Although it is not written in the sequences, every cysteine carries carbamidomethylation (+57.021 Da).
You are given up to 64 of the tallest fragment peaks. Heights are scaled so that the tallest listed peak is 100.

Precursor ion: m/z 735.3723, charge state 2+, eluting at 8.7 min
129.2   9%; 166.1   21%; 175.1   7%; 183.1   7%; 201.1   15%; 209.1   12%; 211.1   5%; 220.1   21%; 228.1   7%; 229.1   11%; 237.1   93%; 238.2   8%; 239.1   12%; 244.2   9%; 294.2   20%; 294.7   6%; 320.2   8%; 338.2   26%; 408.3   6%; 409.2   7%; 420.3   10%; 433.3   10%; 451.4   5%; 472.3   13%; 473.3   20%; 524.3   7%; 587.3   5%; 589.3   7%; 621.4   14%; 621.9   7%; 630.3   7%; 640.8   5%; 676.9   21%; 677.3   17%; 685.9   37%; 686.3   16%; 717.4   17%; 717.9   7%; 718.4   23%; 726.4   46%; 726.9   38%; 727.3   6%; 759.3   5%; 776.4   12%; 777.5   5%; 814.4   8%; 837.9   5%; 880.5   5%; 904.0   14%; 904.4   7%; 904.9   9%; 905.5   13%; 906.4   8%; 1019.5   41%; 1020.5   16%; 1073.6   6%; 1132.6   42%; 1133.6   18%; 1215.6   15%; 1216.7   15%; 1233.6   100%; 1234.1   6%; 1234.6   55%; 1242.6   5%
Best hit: VHTINENLEGSTR
Posterior probability: 99%
Molecular formula: C60H100N20O23
Calculated monoisotopic mass: 1468.7270 Da
Share of listed intensity explained: 56%
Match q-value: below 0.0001
Source protein: Phosphoglucomutase/phosphomannomutase alpha/beta/alpha domain I (Nmar_1447, A9A3T1)
Position in protein: 180-192
Species: Nitrosopumilus maritimus
Precursor neutral mass: 1468.730 Da
Annotated peaks:
129.2   9% = ?; 166.1   21% = ?; 175.1   7% = y_1; 183.1   7% = ?; 201.1   15% = ?; 209.1   12% = a_2; 211.1   5% = ?; 220.1   21% = b_2-NH3; 228.1   7% = ?; 229.1   11% = ?; 237.1   93% = b_2; 238.2   8% = ?; 239.1   12% = ?; 244.2   9% = ?; 294.2   20% = ?; 294.7   6% = ?; 320.2   8% = b_3-H2O; 338.2   26% = b_3; 408.3   6% = ?; 409.2   7% = ?; 420.3   10% = y_4; 433.3   10% = b_4-H2O; 451.4   5% = b_4; 472.3   13% = ?; 473.3   20% = ?; 524.3   7% = ?; 587.3   5% = ?; 589.3   7% = ?; 621.4   14% = ?; 621.9   7% = ?; 630.3   7% = ?; 640.8   5% = ?; 676.9   21% = y_12-H2O^2; 677.3   17% = b_6-NH3; 685.9   37% = y_12^2; 686.3   16% = ?; 717.4   17% = ?; 717.9   7% = ?; 718.4   23% = ?; 726.4   46% = parent-H2O^2; 726.9   38% = ?; 727.3   6% = ?; 759.3   5% = y_7-NH3; 776.4   12% = y_7; 777.5   5% = y_7 iso1; 814.4   8% = ?; 837.9   5% = ?; 880.5   5% = ?; 904.0   14% = ?; 904.4   7% = b_8-NH3; 904.9   9% = ?; 905.5   13% = y_8; 906.4   8% = y_8 iso1; 1019.5   41% = y_9; 1020.5   16% = y_9 iso1; 1073.6   6% = ?; 1132.6   42% = y_10; 1133.6   18% = y_10 iso1; 1215.6   15% = y_11-H2O; 1216.7   15% = ?; 1233.6   100% = y_11; 1234.1   6% = ?; 1234.6   55% = ?; 1242.6   5% = ?

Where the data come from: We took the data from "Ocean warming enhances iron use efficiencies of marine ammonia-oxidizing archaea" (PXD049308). The sample originates from Nitrosopumilus maritimus SCM1. Recorded for this sample: strain: SCM1; material: whole cells; medium: trace metal clean medium with 1 mM ammonia. Proteolytic enzyme: trypsin. Instrument: Orbitrap Fusion. The fragment scans are low resolution (about ±0.5 m/z).